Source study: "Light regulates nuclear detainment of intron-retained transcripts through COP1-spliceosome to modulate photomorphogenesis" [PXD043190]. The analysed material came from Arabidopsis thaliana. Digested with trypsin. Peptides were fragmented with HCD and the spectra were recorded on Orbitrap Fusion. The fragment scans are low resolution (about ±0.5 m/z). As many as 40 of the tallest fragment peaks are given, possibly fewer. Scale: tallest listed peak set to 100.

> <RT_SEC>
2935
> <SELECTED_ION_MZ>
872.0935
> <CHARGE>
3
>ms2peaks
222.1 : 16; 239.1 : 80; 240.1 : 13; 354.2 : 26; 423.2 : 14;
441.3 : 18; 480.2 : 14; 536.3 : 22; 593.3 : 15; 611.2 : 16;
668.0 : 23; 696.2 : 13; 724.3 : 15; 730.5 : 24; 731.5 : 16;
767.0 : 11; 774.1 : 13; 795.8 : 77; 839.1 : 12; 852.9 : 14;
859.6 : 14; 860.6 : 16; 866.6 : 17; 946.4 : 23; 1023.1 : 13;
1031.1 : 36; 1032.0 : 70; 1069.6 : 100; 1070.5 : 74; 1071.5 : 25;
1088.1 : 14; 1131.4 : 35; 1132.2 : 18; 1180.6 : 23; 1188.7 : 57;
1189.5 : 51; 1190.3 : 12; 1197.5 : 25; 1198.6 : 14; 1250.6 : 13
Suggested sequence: THDSIGLGEDGPTHQPIEHIASFR - 99%
Modifications: none
Chemical formula: C113H172N34O38
Calculated monoisotopic mass: 2613.2572 Da
Matched intensity: 70%
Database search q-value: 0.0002
Observed mass: 2613.259 Da
Peptide ends: one end was not made by the enzyme
Order not fixed by the main ion series: T1-H2, G8-E9, P12-T13, P16-I17, A21-R24
Annotated peaks: 239.1 (b2), 354.2 (b3), 423.2 (b4-H2O), 441.3 (b4), 480.2 (y4), 536.3 (b5-H2O), 593.3 (y5), 611.2 (b6), 668.0 (y11^2), 724.3 (b7), 730.5 (y6), 767.0 (y13^2), 795.8 (y14^2), 852.9 (y15^2), 859.6 (y7), 946.4 (y17^2), 1031.1 (y19^2), 1069.6 (y9), 1070.5 (y9 isotope), 1131.4 (y21^2), 1180.6 (y10-NH3), 1188.7 (y22^2), 1197.5 (y10), 1198.6 (y10 isotope)